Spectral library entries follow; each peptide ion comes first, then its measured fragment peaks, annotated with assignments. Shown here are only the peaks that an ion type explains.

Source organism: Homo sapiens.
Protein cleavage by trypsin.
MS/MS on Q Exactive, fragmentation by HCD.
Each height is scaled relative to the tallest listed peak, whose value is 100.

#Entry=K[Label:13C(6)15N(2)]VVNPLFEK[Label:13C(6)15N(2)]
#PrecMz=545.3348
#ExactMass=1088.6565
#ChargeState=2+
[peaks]
953.554|10 <y8>
854.481|18 <y7>
755.416|10 <y6>
659.430|4 <b6>
641.373|30 <y5>
536.326|4 <precursor-H2O^2>
487.256|7 <int. PLFE>
449.294|4 <b4>
432.265|5 <b4-NH3>
431.234|15 <y3>
424.255|5 <int. VNPL>
358.211|7 <int. PLF>
335.252|2 <b3>
325.186|6 <int. NPL>
317.241|2 <b3-H2O>
313.186|3 <int. VVN>
311.170|5 <int. VNP>
284.168|7 <y2>
266.158|10 <y2-H2O>
236.185|3 <b2>
218.175|2 <b2-H2O>
208.189|5 <a2>
155.127|17 <y1>
137.116|100 <y1-H2O>
120.081|12 <imm F>
102.055|6 <imm E>
//
Confidence: 0.99

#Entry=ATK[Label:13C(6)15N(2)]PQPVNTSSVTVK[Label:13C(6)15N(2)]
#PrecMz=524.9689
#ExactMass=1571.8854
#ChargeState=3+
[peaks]
1039.579|11 <y10>
843.463|72 <y8>
826.436|18 <y8-NH3>
825.455|18 <y8-H2O>
729.421|20 <y7>
628.374|29 <y6>
541.342|21 <y5>
534.311|86 <b5>
516.301|19 <b5-H2O>
375.185|10 <int. TSSV>
362.224|16 <int. K[Label:13C(6)15N(2)]PQ>
355.242|39 <y3>
316.183|23 <b6^2>
311.170|16 <int. PVN>
267.659|9 <b5^2>
259.145|10 <b5-NH3^2>
254.194|16 <y2>
173.092|26 <b2>
155.127|37 <y1>
145.097|27 <a2>
137.116|100 <y1-H2O>
101.071|31 <imm Q>
//
Confidence: 0.99

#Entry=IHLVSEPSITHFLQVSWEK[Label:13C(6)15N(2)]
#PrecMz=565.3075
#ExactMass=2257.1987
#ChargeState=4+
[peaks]
1181.622|7 <y9>
1044.562|17 <y8>
897.490|17 <y7>
790.417|11 <y13^2>
784.405|12 <y6>
767.378|9 <y6-NH3>
741.892|19 <y12^2>
698.379|6 <y11^2>
679.376|16 <b6>
661.368|10 <b6-H2O>
656.344|15 <y5>
641.836|10 <y10^2>
591.312|13 <y9^2>
557.280|32 <y4>
550.336|11 <b5>
536.280|11 <int. PSITH>
532.322|21 <b5-H2O>
527.281|6 <y13^3>
470.248|16 <y3>
463.302|20 <b4>
386.181|9 <int. THF>
364.233|76 <b3>
350.218|7 <int. HLV>
285.134|6 <int. HF>
284.169|16 <y2>
274.119|10 <int. SW>
266.159|22 <y2-H2O>
251.150|100 <b2>
246.124|6 <int. SW-CO>
239.113|17 <int. TH>
223.155|17 <a2>
217.081|8 <int. SE>
215.138|8 <int. IT>
201.123|10 <int. SI>
199.071|13 <int. SE-H2O>
187.144|27 <int. IT-CO>
185.092|12 <int. PS>
173.128|11 <int. SI-CO>
159.091|31 <imm W>
157.097|10 <int. PS-CO>
155.127|25 <y1>
137.116|26 <y1-H2O>
120.081|41 <imm F>
110.071|61 <imm H>
102.055|49 <imm E>
101.071|12 <imm Q>
//
Confidence: 0.99